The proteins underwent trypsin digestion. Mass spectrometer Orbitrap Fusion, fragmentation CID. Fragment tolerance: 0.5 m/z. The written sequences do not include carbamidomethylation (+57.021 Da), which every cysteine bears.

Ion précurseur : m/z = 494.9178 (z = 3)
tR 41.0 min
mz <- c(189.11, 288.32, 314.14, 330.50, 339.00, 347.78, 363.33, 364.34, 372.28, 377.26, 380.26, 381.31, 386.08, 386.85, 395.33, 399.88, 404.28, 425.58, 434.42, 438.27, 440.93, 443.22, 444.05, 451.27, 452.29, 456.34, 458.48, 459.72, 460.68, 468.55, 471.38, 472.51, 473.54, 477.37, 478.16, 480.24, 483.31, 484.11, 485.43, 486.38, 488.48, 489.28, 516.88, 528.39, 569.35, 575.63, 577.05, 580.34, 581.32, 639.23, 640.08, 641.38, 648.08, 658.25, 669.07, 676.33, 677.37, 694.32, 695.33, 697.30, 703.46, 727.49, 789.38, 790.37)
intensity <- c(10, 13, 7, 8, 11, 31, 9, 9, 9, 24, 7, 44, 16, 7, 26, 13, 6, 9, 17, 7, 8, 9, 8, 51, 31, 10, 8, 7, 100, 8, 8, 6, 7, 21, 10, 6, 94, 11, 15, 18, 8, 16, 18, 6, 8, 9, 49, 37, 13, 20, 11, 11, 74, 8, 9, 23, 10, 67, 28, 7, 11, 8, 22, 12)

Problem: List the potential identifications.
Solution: STSRDEINEYLR [99%]

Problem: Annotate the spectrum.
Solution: 189.11 (b2); 288.32 (y2); 347.78 (y5++); 395.33 (b7++ or y6-H2O++); 443.22 (b8-H2O++); 451.27 (y3); 516.88 (b9++); 580.34 (y4); 581.32 (y4 isotope); 648.08 (y10++); 658.25 (b6-H2O); 676.33 (b6); 694.32 (y5); 695.33 (y5 isotope); 789.38 (b7); 790.37 (b7 isotope)

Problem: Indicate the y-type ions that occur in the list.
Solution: y2, y3, y4, y5 and y10.

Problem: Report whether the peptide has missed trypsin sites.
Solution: Yes, 1; the enzyme did not cut after R4.

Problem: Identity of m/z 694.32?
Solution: m/z 694.32 is labelled y5, which refers to the last 5 residues (NEYLR), charge 1+.

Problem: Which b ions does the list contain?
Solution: b2, b6, b7 and b9.